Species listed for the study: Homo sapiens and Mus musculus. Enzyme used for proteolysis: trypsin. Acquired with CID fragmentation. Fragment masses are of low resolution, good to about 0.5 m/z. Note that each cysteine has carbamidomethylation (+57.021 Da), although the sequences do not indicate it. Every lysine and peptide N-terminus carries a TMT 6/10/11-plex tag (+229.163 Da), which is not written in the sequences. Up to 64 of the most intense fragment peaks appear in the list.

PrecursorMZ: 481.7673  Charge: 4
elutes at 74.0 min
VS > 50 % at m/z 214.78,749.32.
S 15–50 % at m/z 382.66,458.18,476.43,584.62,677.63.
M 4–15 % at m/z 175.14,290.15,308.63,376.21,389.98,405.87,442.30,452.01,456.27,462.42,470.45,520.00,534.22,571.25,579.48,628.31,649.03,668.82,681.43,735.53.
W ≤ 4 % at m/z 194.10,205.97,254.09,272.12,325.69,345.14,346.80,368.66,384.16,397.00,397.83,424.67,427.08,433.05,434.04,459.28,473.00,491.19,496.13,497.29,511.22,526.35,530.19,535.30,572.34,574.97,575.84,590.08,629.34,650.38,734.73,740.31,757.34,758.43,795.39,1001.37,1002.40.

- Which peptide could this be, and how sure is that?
  DLLGEEDIPREPRR, very high, 99%

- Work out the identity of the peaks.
  175.14 (y1), 214.78 (y3^2+), 462.42 (y7^2+), 308.63 (y7^3+), 520.00 (y8^2+), 584.62 (y9^2+), 389.98 (y9^3+), 649.03 (y10^2+), 677.63 (y11^2+), 452.01 (y11^3+), 345.14 (b1), 458.18 (b2), 571.25 (b3), 628.31 (b4), 757.34 (b5), 1001.37 (b7), 749.32 (b11^2+), 459.28 (b2 13C), 572.34 (b3 13C), 629.34 (b4 13C), 758.43 (b5 13C), 1002.40 (b7 13C)

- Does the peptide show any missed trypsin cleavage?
  Yes, 2: after R10 and R13.

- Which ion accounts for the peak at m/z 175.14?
  The peak at m/z 175.14 is assigned to y1, which represents the last residue (R), charge 1+.

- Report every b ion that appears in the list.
  b1, b2, b3, b4, b5, b7 and b11.